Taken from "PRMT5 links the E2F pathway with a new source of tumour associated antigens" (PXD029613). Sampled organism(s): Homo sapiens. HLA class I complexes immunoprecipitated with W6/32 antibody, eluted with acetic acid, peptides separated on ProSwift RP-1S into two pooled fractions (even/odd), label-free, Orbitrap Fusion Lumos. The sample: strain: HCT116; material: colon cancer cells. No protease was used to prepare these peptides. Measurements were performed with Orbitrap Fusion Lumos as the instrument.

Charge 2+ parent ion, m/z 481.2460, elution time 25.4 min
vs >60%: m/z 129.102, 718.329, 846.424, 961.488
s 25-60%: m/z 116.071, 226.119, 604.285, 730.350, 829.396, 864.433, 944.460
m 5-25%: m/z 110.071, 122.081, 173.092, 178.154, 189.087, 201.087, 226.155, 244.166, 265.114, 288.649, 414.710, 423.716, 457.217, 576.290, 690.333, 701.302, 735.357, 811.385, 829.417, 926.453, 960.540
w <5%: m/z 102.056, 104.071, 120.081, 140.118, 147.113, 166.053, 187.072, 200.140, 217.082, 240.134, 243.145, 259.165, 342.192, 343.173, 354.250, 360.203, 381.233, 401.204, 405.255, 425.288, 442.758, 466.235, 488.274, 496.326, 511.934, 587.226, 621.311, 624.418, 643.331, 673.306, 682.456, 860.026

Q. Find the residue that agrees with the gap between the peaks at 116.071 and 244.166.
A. Difference 128.095, in line with lysine (K) (residue mass 128.095).

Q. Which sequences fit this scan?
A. GERGGFNKP (prob. 99%)

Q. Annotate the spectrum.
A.
m/z 102.056: E immonium
m/z 116.071: y1
m/z 120.081: F immonium
m/z 187.072: b2
m/z 226.155: y2-H2O
m/z 244.166: y2
m/z 343.173: b3
m/z 414.710: b8-H2O²⁺
m/z 423.716: b8²⁺
m/z 457.217: b5
m/z 576.290: a6
m/z 604.285: b6
m/z 690.333: a7
m/z 701.302: b7-NH3
m/z 718.329: b7
m/z 829.396: b8-NH3
m/z 846.424: b8
m/z 961.488: prec

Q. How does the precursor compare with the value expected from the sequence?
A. The calculated m/z equals 481.2461; accordingly, the error equals -0.3 ppm.

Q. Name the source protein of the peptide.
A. RNA-binding protein EWS (EWSR1, Q01844), residues 328 to 336.

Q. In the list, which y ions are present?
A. y1 and y2.

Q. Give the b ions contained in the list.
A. b2, b3, b5, b6, b7 and b8.